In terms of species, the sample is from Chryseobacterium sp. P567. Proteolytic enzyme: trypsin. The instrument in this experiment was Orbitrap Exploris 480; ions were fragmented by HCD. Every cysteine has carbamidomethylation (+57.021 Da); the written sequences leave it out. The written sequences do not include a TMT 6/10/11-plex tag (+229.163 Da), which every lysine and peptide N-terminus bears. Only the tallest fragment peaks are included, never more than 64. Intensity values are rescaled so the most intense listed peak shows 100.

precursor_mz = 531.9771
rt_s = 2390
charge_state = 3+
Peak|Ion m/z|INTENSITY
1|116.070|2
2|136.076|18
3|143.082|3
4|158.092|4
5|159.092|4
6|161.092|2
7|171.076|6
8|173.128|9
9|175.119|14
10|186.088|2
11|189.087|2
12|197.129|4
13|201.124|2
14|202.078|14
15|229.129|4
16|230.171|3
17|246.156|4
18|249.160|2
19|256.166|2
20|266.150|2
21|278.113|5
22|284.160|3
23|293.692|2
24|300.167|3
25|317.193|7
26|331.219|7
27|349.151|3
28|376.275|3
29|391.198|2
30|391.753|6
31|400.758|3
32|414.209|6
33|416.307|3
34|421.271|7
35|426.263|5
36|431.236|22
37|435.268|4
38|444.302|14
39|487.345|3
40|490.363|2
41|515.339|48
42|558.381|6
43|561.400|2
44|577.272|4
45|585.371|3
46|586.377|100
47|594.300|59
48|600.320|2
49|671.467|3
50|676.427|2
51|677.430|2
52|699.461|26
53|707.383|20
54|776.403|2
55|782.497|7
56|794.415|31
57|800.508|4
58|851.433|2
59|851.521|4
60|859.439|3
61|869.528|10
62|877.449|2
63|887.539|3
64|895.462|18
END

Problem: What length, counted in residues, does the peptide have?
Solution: Length: 13 residues.

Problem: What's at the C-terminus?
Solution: R = arginine.

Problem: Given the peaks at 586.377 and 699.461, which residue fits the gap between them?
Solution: The peaks are 113.084 apart, matching leucine or isoleucine (L/I) with residue mass 113.084.

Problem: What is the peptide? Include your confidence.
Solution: TIAALTSLYNAAR
Match confidence: 0.99
Other possibilities: none close

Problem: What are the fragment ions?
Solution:
m/z 136.076: immonium Y
m/z 143.082: internal-AA
m/z 158.092: y1-17
m/z 161.092: internal-TS-28
m/z 171.076: internal-TS-18
m/z 173.128: internal-SL-28
m/z 175.119: y1
m/z 186.088: internal-NA
m/z 189.087: internal-TS
m/z 201.124: internal-SL
m/z 229.129: y2-17
m/z 230.171: intact tag
m/z 246.156: y2
m/z 256.166: internal-IAA
m/z 278.113: internal-YN
m/z 300.167: y3-17
m/z 317.193: y3
m/z 331.219: b1
m/z 349.151: internal-YNA
m/z 391.198: internal-LYN
m/z 414.209: y4-17
m/z 416.307: a2
m/z 431.236: y4
m/z 444.302: b2
m/z 487.345: a3
m/z 515.339: b3
m/z 558.381: a4
m/z 577.272: y5-17
m/z 586.377: b4
m/z 594.300: y5
m/z 671.467: a5
m/z 699.461: b5
m/z 707.383: y6
m/z 776.403: y7-18
m/z 782.497: b6-18
m/z 794.415: y7
m/z 800.508: b6
m/z 869.528: b7-18
m/z 877.449: y8-18
m/z 887.539: b7
m/z 895.462: y8